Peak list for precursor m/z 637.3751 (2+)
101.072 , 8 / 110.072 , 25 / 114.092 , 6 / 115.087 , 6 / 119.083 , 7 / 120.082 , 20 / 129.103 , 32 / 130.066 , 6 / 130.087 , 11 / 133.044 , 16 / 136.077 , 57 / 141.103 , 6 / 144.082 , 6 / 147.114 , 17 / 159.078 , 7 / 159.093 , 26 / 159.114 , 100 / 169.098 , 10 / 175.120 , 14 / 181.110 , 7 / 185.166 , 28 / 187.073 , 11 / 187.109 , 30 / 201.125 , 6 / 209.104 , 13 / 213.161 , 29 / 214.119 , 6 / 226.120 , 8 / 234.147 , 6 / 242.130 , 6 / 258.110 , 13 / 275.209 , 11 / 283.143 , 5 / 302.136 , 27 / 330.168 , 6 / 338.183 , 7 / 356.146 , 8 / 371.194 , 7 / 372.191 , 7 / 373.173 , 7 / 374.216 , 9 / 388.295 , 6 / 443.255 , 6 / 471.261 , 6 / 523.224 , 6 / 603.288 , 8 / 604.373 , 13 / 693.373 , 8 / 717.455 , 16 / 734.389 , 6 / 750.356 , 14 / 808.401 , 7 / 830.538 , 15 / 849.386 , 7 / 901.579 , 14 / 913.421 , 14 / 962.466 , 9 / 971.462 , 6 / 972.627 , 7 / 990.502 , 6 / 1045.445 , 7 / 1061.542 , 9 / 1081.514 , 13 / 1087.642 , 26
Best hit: SVDAALLSEIKK
Conf.: very strong, 99%
Modifications: none
Calculated mass: 1272.7289 Da
Precursor mass error: +5.3 ppm
Backbone bonds with an ion: 9 of 11
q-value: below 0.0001
Protein: Large ribosomal subunit protein eL6 (RPL6, A0A1D8PCX8)
Location: 140-151
Taxon: Candida albicans
Residues the ladder does not order: S1-V2, S8-E9
Peak labels:
y1	147.114
y2	275.209
y3	388.295
y5	604.373
y6	717.455
y7	830.538
y8	901.579
y10	1087.642
b2	187.109
b3	302.136
b4	373.173
y1-H2O	129.103
y1-NH3	130.087
b2-H2O	169.098
a2	159.114
internal DAA	258.110
internal LSE	330.168
internal DAAL	371.194
internal LLSE	443.255
Likely also present: VNSAVVTC[+57.0215]PAYFNDAQR (3+), giving y1 175.120, b2 214.119, b4 372.191, y3 374.216, b5 471.261, y5 603.288, y6 750.356, y7 913.421, y9 1081.514

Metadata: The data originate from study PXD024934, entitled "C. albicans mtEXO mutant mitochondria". The analysed material came from Candida albicans. Sample details: material: isolated mitochondria; extract: FASP trypsin digest. Digest: trypsin. Data were collected with HCD fragmentation on LTQ Orbitrap Elite.